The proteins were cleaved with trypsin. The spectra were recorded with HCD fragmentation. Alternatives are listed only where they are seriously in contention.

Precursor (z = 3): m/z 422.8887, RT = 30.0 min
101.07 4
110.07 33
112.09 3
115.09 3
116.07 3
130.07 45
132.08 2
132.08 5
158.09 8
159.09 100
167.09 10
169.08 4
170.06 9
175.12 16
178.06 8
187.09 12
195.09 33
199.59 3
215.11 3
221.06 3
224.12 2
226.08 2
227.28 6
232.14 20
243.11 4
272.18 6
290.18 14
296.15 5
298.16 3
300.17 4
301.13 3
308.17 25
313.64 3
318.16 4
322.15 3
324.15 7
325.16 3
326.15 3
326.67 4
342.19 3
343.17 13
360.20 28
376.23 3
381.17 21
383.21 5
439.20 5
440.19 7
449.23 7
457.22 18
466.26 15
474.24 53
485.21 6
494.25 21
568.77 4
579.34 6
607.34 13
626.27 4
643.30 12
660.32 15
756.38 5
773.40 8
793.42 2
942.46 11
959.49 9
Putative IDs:
1) IGHWLWNQGR	99%
Modifications: none; Elemental formula: C59H83N19O13; Cleavages seen: 7 of 9; Order not shown by the fragments: I1-H3
Labelled peaks: {"159.09": "imm(W)", "474.24": "y4", "195.09": "int GH", "110.07": "imm(H)", "360.20": "y3", "308.17": "b3", "381.17": "int GHW", "494.25": "b4", "232.14": "y2", "457.22": "y4-NH3", "175.12": "y1", "660.32": "y5", "466.26": "a4", "343.17": "y3-NH3", "607.34": "b5", "643.30": "y5-NH3", "942.46": "y7-NH3", "167.09": "int GH-CO", "959.49": "y7", "773.40": "y6", "158.09": "y1-NH3", "324.15": "int HW", "579.34": "a5", "272.18": "int WL-CO", "756.38": "y6-NH3", "296.15": "int HW-CO", "568.77": "y9-NH3(2+)", "101.07": "imm(Q)", "243.11": "int NQ", "300.17": "int WL", "342.19": "y3-H2O", "322.15": "y5-NH3(2+)", "112.09": "imm(R-NH3)", "215.11": "y2-NH3", "301.13": "int WN", "793.42": "b6"}